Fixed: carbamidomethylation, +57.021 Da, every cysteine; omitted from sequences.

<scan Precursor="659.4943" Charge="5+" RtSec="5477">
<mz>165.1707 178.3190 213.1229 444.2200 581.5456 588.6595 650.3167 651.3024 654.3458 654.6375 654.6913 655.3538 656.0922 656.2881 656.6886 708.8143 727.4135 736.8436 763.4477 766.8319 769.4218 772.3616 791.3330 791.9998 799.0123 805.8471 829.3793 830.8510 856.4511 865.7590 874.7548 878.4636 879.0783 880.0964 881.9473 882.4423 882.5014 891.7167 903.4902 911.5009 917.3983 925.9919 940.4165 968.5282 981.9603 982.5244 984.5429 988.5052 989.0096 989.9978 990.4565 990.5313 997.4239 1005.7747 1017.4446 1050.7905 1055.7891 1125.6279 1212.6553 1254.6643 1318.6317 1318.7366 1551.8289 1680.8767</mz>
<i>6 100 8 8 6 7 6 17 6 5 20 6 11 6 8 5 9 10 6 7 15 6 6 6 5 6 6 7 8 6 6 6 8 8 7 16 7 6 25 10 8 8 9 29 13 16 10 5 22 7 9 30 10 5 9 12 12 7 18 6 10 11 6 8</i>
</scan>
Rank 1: GAHAREDFEDRDDENWLCHTLYFPGDK
P(correct): 0.60
Not ruled out: none found
Neutral mass: 3292.435 Da
Peak identities: 1055.7891 (y25+++); 997.4239 (z16++); 651.3024 (c11++); 708.8143 (c12++); 830.8510 (c14++); 656.0922 (precursor-NH3^5); 656.2881 (precursor-NH3^5 iso1)

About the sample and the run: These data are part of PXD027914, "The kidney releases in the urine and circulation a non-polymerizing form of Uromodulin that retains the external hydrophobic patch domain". Sample details: organism: Homo sapiens; method: Orbitrap Fusion Lumos, trypsin digest, EThcD. Digest: trypsin. The fragments were produced by EThcD.